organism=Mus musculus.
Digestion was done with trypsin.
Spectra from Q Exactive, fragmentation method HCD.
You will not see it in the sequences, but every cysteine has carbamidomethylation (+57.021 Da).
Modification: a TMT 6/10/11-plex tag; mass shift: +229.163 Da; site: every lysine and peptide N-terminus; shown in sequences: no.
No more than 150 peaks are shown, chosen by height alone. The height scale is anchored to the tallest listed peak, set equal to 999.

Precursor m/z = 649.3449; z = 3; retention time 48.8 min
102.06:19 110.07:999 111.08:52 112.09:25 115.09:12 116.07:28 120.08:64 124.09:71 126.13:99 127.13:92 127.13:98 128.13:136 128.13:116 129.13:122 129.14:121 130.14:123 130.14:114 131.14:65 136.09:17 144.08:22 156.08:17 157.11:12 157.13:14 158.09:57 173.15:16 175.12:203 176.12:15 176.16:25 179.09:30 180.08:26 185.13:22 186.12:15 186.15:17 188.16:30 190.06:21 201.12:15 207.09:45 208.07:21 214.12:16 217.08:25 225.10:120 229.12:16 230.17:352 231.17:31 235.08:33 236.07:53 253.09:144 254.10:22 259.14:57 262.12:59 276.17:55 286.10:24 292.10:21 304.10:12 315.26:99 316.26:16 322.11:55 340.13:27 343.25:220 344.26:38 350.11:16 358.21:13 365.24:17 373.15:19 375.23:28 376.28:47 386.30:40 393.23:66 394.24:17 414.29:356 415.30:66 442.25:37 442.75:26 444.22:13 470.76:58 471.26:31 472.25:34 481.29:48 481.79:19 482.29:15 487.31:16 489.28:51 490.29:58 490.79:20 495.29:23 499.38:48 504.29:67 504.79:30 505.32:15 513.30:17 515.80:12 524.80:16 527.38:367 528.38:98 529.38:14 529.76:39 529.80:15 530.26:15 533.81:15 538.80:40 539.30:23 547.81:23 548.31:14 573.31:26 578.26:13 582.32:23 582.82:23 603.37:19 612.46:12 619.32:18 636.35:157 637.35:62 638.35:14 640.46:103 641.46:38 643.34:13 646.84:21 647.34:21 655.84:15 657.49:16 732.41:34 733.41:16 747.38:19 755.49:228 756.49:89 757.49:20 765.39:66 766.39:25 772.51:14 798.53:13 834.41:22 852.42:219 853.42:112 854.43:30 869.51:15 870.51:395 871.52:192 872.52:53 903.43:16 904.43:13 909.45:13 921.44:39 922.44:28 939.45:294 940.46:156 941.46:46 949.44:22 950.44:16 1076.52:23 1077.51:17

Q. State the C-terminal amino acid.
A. R (arginine).

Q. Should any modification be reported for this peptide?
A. The answer is yes: deamidation on N6.

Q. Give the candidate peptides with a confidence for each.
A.
1) LALLDN(deam)HSSEFNVTR - 99%

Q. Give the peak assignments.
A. 102.06 = E immonium | 110.07 = H immonium | 111.08 = H immonium M+1 | 112.09 = R-NH3 immonium | 120.08 = F immonium | 126.13 = reporter ion | 127.13 = reporter ion | 127.13 = reporter ion | 128.13 = reporter ion | 128.13 = reporter ion | 129.13 = reporter ion | 129.14 = reporter ion | 130.14 = reporter ion | 130.14 = reporter ion | 131.14 = reporter ion | 157.11 = y1-H2O | 157.13 = int AL-CO | 158.09 = y1-NH3 | 175.12 = y1 | 176.12 = y1 M+1 | 185.13 = int AL | 186.12 = int NV-CO | 201.12 = int VT | 207.09 = int HS-H2O | 214.12 = int NV | 217.08 = int SE | 225.10 = int HS | 229.12 = int LD | 230.17 = intact tag | 231.17 = intact tag M+1 | 253.09 = int N(deam)H | 254.10 = int N(deam)H M+1 | 259.14 = y2-NH3 | 262.12 = int FN | 276.17 = y2 | 315.26 = a1 | 316.26 = a1 M+1 | 322.11 = int N(deam)HS-H2O | 340.13 = int N(deam)HS | 343.25 = b1 | 344.26 = b1 M+1 | 358.21 = y3-NH3 | 375.23 = y3 | 386.30 = a2 | 414.29 = b2 | 415.30 = b2 M+1 | 472.25 = y4-NH3 | 489.28 = y4 | 495.29 = b7-H2O++ | 499.38 = a3 | 504.29 = b7++ | 504.79 = b7++ M+1 | 527.38 = b3 | 528.38 = b3 M+1 | 529.38 = b3 M+2 | 529.76 = y9-H2O++ | 530.26 = y9-H2O++ M+1 | 538.80 = b8-H2O++ | 539.30 = b8-H2O++ M+1 | 547.81 = b8++ | 548.31 = b8++ M+1 | 582.32 = b9-H2O++ | 582.82 = b9-H2O++ M+1 | 612.46 = a4 | 619.32 = y5-NH3 | 636.35 = y5 | 637.35 = y5 M+1 | 638.35 = y5 M+2 | 640.46 = b4 | 641.46 = b4 M+1 | 643.34 = precursor-H2O+++ | 646.84 = b10-H2O++ | 647.34 = b10-H2O++ M+1 | 655.84 = b10++ | 747.38 = y6-H2O | 755.49 = b5 | 756.49 = b5 M+1 | 757.49 = b5 M+2 | 765.39 = y6 | 766.39 = y6 M+1 | 834.41 = y7-H2O | 852.42 = y7 | 853.42 = y7 M+1 | 854.43 = y7 M+2 | 870.51 = b6 | 871.52 = b6 M+1 | 872.52 = b6 M+2 | 921.44 = y8-H2O | 922.44 = y8-H2O M+1 | 939.45 = y8 | 940.46 = y8 M+1 | 941.46 = y8 M+2 | 1076.52 = y9 | 1077.51 = y9 M+1

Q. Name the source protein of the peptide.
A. Lon protease homolog, mitochondrial (Lonp1, Q8CGK3), residues 434 to 448.

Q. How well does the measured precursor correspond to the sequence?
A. By calculation the m/z is 649.3442, which means an error of +1.1 ppm.